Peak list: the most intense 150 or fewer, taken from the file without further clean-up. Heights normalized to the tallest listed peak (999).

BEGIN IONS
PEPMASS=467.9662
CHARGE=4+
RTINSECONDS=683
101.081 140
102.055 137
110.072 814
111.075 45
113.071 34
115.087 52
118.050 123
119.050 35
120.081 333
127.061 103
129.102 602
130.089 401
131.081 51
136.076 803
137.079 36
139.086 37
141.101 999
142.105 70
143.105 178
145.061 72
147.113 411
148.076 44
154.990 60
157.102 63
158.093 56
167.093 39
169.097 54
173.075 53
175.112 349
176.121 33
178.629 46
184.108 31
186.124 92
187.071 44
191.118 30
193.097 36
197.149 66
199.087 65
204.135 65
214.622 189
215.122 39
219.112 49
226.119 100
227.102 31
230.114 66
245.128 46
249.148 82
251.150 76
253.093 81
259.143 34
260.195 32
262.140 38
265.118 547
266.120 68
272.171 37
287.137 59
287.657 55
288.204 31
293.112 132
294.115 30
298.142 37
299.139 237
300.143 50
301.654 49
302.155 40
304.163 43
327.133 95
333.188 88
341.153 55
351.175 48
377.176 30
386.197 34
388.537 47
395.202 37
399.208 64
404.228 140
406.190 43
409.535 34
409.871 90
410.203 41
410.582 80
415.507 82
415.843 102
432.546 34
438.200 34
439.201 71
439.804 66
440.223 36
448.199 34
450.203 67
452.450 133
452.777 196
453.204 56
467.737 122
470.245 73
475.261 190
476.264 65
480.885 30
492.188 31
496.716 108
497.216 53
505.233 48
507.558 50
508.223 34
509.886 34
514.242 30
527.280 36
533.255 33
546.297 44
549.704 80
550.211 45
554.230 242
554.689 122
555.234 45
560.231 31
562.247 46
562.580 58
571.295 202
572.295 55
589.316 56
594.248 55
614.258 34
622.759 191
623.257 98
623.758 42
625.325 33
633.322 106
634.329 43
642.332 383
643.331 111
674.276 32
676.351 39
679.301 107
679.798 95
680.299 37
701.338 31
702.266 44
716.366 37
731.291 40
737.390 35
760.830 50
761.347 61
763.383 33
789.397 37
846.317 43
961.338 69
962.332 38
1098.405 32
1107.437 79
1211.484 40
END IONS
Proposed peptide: (+57.02)-KYYLHDDREGEGSDK [about even] or K(+57.02)YYLHDDREGEGSDK [less likely]
Same sequence; the site is what is uncertain.
Source protein: Thyroid hormone receptor-associated protein 3 (THRAP3, Q9Y2W1); Position in protein: 879-893; Organism: Homo sapiens
Fragment matches (first sequence): E immonium at 102.055, H immonium at 110.072, H immonium+i at 111.075, y1-H2O at 129.102, y1-NH3 at 130.089, Y immonium at 136.076, Y immonium+i at 137.079, y1 at 147.113, b1 at 186.124, y2 at 262.140, b4-H2O^2 at 304.163, y4 at 406.190, y11^3 at 415.507, y11^3+i at 415.843, y8^2 at 439.201, y12^3 at 453.204, y9^2 at 496.716, y9^2+i at 497.216, b12^3 at 507.558, y10^2 at 554.230, y11^2 at 622.759, y11^2+i at 623.257, y11^2+2i at 623.758, b4 at 625.325, y12^2 at 679.301, y12^2+i at 679.798, y12^2+2i at 680.299, b12^2 at 760.830, y10 at 1107.437

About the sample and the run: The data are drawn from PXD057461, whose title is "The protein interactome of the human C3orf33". Species of origin: Homo sapiens. Experimental condition: strain: U2OS; material: cells; genotype: stable expression of 3xFlag-tagged C3orf33; treatment: anti-Flag affinity purification; medium: DMEM high glucose with 10% FBS; extract: anti-Flag bead eluate (3xFlag peptide competition). Peptides were produced with trypsin as the protease. Note that the instrument was Q Exactive.